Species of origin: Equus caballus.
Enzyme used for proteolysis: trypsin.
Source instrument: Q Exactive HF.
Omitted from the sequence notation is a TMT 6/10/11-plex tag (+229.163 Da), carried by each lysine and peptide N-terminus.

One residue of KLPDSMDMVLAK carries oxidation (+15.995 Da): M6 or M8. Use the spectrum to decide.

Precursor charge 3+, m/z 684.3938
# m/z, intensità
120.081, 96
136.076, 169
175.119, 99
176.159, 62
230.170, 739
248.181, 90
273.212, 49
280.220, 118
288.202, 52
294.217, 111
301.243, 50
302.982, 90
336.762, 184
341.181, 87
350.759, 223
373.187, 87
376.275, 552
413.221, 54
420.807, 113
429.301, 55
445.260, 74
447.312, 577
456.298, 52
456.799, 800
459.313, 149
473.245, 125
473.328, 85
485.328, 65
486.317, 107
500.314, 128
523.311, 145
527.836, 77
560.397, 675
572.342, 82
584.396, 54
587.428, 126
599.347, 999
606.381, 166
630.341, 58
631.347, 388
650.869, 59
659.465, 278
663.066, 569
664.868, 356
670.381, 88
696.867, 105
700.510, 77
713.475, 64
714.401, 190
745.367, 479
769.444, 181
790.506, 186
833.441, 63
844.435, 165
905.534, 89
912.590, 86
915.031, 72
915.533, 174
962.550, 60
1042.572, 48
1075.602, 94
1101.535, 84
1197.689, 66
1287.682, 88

Evidence: b7++ at 631.347, y5 at 790.506 and y6 at 905.534. Fits M6. Does not fit M8. The site is M6, that is, KLPDSM(ox)DMVLAK.

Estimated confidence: 0.99
Ion assignments: 230.170 (intact tag), 294.217 (b1++), 350.759 (b2++), 376.275 (y1), 429.301 (y2-H2O), 447.312 (y2), 456.799 (b4++), 500.314 (b5++), 560.397 (y3), 587.428 (b1), 631.347 (b7++), 659.465 (y4), 663.066 (parent-CH4SO+++), 696.867 (b8++), 700.510 (b2), 790.506 (y5), 905.534 (y6), 912.590 (b4), 1075.602 (y8-CH4SO), 1197.689 (b7-CH4SO), 1287.682 (y10-CH4SO)